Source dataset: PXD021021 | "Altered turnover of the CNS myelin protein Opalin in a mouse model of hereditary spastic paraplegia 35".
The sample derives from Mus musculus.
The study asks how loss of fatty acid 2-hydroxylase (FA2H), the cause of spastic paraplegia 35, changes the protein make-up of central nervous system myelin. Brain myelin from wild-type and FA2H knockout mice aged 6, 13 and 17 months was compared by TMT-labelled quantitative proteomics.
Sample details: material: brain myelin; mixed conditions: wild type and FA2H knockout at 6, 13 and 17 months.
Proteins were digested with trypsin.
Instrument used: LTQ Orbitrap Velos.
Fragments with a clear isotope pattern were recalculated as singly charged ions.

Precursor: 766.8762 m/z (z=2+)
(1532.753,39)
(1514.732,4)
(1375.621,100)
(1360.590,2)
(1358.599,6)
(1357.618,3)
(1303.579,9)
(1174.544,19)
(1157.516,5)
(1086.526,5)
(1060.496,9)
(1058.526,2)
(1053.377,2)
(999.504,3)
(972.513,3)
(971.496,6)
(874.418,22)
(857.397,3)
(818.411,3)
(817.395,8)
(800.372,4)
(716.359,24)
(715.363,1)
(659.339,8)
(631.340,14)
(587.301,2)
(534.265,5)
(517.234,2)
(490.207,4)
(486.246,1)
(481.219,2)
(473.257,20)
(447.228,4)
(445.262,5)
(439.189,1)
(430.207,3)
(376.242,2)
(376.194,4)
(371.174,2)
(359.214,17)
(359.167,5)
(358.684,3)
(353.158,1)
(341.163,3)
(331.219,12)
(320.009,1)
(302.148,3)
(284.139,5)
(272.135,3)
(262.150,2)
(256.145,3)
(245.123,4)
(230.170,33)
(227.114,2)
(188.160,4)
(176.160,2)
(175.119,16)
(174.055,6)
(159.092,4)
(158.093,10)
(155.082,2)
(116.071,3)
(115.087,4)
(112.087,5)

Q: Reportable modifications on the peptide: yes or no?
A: The answer is yes: a TMT 6/10/11-plex tag on the N-terminus.

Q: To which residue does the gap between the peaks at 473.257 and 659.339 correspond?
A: The observed gap, 186.082, agrees with the residue mass of tryptophan (W), 186.079.

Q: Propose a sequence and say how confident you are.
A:
- [+229.1629]-ENWGPWSAGGSR: very high, 99%

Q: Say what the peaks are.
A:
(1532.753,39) prec
(1514.732,4) unknown
(1375.621,100) unknown
(1360.590,2) unknown
(1358.599,6) unknown
(1357.618,3) unknown
(1303.579,9) unknown
(1174.544,19) y11
(1157.516,5) y11-NH3
(1086.526,5) b7
(1060.496,9) y10
(1058.526,2) a7
(1053.377,2) unknown
(999.504,3) unknown
(972.513,3) unknown
(971.496,6) unknown
(874.418,22) y9
(857.397,3) y9-NH3
(818.411,3) unknown
(817.395,8) y8
(800.372,4) y8-NH3
(716.359,24) b4
(715.363,1) unknown
(659.339,8) b3
(631.340,14) a3
(587.301,2) unknown
(534.265,5) y6
(517.234,2) y6-NH3
(490.207,4) unknown
(486.246,1) unknown
(481.219,2) unknown
(473.257,20) b2
(447.228,4) y5
(445.262,5) a2
(439.189,1) unknown
(430.207,3) y5-NH3
(376.242,2) unknown
(376.194,4) y4
(371.174,2) internal PWS
(359.214,17) b1
(359.167,5) y4-NH3
(358.684,3) unknown
(353.158,1) unknown
(341.163,3) internal WGP
(331.219,12) a1
(320.009,1) unknown
(302.148,3) y3-NH3
(284.139,5) internal PW
(272.135,3) unknown
(262.150,2) y2
(256.145,3) internal PW-CO
(245.123,4) y2-NH3
(230.170,33) intact tag
(227.114,2) unknown
(188.160,4) unknown
(176.160,2) unknown
(175.119,16) y1
(174.055,6) unknown
(159.092,4) imm(W)
(158.093,10) y1-NH3
(155.082,2) internal GP
(116.071,3) unknown
(115.087,4) unknown
(112.087,5) imm(R-NH3)

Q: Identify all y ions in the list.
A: y1, y2, y4, y5, y6, y8, y9, y10 and y11.

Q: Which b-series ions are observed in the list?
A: b1, b2, b3, b4 and b7.

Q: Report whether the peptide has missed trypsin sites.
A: No site was missed.